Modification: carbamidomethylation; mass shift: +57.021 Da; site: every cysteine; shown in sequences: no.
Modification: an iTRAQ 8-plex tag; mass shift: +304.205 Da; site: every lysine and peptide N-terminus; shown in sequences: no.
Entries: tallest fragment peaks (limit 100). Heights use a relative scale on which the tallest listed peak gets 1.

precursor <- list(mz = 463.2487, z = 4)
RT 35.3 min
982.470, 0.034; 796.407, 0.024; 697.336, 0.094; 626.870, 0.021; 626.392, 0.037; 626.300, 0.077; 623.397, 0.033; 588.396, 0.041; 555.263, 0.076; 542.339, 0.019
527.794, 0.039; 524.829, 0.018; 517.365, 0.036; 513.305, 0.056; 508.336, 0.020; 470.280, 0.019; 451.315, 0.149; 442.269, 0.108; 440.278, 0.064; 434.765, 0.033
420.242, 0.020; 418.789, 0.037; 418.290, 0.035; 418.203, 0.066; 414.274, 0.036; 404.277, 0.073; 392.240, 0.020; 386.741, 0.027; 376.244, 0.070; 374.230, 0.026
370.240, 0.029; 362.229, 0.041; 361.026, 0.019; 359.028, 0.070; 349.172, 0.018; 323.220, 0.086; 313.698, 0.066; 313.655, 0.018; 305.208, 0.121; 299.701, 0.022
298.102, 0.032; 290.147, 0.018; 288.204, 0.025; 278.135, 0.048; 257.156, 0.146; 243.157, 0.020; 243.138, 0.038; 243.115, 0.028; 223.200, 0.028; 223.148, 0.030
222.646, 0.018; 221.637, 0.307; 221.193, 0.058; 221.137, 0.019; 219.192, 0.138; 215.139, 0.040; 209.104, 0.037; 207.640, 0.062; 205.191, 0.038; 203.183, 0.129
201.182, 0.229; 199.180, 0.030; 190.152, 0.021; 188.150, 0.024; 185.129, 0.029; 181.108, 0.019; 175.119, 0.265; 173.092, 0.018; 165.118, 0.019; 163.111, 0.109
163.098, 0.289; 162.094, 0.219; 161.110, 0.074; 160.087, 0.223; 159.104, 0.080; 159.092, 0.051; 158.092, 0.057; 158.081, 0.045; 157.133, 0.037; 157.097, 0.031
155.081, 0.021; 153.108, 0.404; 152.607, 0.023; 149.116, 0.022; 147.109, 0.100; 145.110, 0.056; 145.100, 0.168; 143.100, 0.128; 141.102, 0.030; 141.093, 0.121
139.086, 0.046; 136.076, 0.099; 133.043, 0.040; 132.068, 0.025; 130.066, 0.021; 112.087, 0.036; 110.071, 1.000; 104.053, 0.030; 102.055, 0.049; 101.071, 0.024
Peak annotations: 175.119 = y1, 290.147 = y2, 418.203 = y3, 555.263 = y4, 278.135 = y4²⁺, 626.300 = y5, 313.655 = y5²⁺, 697.336 = y6, 349.172 = y6²⁺, 796.407 = y7, 982.470 = y9, 442.269 = b1, 221.637 = b1²⁺, 513.305 = b2, 257.156 = b2²⁺, 626.392 = b3, 313.698 = b3²⁺, 370.240 = b4²⁺, 434.765 = b5²⁺, 470.280 = b6²⁺, 527.794 = b7²⁺, 158.092 = y1-NH3, 414.274 = a1, 101.071 = Q immonium, 102.055 = E immonium, 110.071 = H immonium, 112.087 = R-NH3 immonium
Rank 1: HALLEADVAAHQDR (near certain)
Modified residues: only the fixed ones | Calculated mass: 1848.9749 Da | Precursor mass error: -5.0 ppm | Explained intensity: 37% | Bond coverage: 13 of 13 | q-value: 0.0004 | Protein's organism: Homo sapiens | Residues whose order the peaks leave open: none

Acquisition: Sample source (organism): Homo sapiens. Sample conditions: material: uterosacral ligament connective tissue. The enzyme used for digestion was trypsin. Instrument = Q Exactive.